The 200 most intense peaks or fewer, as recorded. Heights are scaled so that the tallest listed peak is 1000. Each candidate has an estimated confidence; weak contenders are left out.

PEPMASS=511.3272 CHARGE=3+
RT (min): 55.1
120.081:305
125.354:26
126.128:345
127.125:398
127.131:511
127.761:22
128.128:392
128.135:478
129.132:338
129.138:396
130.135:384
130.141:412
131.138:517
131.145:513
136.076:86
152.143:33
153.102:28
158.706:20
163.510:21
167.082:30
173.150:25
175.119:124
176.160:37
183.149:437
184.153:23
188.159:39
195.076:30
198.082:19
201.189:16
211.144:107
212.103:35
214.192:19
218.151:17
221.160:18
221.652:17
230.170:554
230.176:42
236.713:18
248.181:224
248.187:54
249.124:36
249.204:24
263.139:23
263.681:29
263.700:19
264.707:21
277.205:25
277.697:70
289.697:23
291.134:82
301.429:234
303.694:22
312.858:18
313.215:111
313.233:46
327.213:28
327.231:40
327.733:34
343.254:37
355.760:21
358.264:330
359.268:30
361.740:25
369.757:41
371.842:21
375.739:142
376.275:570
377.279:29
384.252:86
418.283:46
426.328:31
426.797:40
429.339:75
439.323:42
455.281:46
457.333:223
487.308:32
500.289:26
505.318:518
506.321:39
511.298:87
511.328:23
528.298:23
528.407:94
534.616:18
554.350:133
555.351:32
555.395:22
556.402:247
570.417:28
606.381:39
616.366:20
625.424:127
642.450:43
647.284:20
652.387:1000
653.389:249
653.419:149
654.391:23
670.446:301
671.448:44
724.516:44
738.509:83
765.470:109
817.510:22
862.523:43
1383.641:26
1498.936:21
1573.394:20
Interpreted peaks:
y1: 376.275
y2: 505.318
y3: 652.387
y4: 765.470
y5: 862.523
b2: 457.333
b3: 556.402
b4: 670.446
b5^2: 384.252
y1-H2O: 358.264
y2-H2O: 487.308
b2-H2O: 439.323
b4-NH3: 653.419
b4-NH3^2: 327.213
b5-NH3^2: 375.739
a2: 429.339
a3: 528.407
a4: 642.450
precursor^3: 511.328
int PL-CO: 183.149
int PL: 211.144
int NP: 212.103
immonium F: 120.081
tag ion: 230.170
reporter ion: 126.128
reporter ion: 127.125
reporter ion: 127.131
reporter ion: 128.128
reporter ion: 128.135
reporter ion: 129.132
reporter ion: 129.138
reporter ion: 130.135
reporter ion: 130.141
reporter ion: 131.138
reporter ion: 131.145
int PL-CO isotope: 184.153
y1-H2O isotope: 359.268
y1 isotope: 377.279
y2 isotope: 506.321
y3 isotope: 653.389
y3 2nd isotope: 654.391
b4 isotope: 671.448
Match: K(tmt)VVNPLFEK(tmt)
Match probability: 65%
Alternative assignments: (tmt)-KVVNPLFEK(tmt) (prob. 30%)
The site of the modification is ambiguous.
Source protein: Large ribosomal subunit protein eL8 (Rpl7a, P12970); Location: 26-34; Organism: Mus musculus; Neutral mass: 1530.960 Da

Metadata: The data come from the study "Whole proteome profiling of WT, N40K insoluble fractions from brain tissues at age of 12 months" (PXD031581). Sample from Mus musculus. Digestion of the proteins employed trypsin. Which instrument and fragmentation? Q Exactive HF and HCD.